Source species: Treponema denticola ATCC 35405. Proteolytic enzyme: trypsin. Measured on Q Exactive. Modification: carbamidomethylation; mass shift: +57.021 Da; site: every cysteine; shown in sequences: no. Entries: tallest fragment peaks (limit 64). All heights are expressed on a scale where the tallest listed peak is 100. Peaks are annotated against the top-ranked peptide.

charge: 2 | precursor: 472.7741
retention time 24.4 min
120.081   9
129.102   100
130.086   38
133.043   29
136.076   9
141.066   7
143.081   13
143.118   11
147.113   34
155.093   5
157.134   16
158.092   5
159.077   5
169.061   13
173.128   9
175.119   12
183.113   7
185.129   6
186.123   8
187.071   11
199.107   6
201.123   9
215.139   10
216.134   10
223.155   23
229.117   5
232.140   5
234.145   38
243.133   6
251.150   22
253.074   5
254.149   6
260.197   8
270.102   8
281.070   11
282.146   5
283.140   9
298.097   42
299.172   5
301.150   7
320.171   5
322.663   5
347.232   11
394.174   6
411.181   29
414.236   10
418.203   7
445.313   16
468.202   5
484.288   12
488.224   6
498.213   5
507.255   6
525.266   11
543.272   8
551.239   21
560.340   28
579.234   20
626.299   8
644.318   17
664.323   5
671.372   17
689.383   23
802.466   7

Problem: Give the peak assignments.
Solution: 147.113: y(1) +K, 260.197: y(2) +L, 445.313: y(4) +GK, 560.340: y(5) +N[Deamidated], 689.383: y(6) +E, 802.466: y(7) +I, 143.081: b(2) +AA, 129.102: y(1)-H2O, 130.086: y(1)-NH3, 671.372: y(6)-H2O, 301.150: int N[Deamidated]GK, 414.236: int N[Deamidated]GKL

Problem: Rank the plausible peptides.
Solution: AAIEN[Deamidated]GKLK
Posterior probability: 99%
Close rivals: none

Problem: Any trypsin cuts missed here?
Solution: Yes; the enzyme missed 1, after K7.

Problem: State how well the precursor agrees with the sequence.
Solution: The expected m/z is 472.7742, making the error -0.2 ppm.

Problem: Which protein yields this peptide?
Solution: Outer membrane protein beta-barrel domain-containing protein (TDE_2567, Q73K24), residues 253 to 261.